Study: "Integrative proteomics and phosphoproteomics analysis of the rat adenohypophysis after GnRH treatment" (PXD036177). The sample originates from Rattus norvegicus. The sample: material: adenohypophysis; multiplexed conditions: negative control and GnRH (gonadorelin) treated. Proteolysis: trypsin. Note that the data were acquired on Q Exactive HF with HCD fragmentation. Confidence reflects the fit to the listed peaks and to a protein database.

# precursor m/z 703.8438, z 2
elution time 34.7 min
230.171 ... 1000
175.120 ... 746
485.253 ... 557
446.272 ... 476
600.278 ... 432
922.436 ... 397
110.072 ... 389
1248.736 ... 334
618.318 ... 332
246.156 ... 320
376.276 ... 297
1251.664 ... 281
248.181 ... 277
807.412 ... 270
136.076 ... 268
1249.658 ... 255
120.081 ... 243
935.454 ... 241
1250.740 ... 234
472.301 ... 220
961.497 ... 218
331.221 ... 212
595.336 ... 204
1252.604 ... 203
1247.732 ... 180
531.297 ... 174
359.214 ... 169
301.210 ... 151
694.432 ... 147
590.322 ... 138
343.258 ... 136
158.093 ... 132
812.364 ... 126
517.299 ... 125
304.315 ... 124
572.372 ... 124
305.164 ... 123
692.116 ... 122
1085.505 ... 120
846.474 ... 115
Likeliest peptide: [+229.1629]-TYTPDDYFR
Reliability: confident, 99%
Modified residues: a TMT 6/10/11-plex tag on the N-terminus
Molecular formula: C62[13C]4H92N13[15N]O20
Monoisotopic mass: 1405.6717 Da
Backbone bonds with an ion: 6 of 8
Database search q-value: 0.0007
Protein: Synaptotagmin-17 (Syt17, Q62807)
Fragment annotation:
tag ion: 230.17
y1: 175.12
y3: 485.25
y4: 600.28
b6: 922.44
b5: 807.41
imm(Y): 136.08
imm(F): 120.08
b1: 331.22
b3: 595.34
y1-NH3: 158.09
y6: 812.36
y2-NH3: 305.16
b7: 1085.51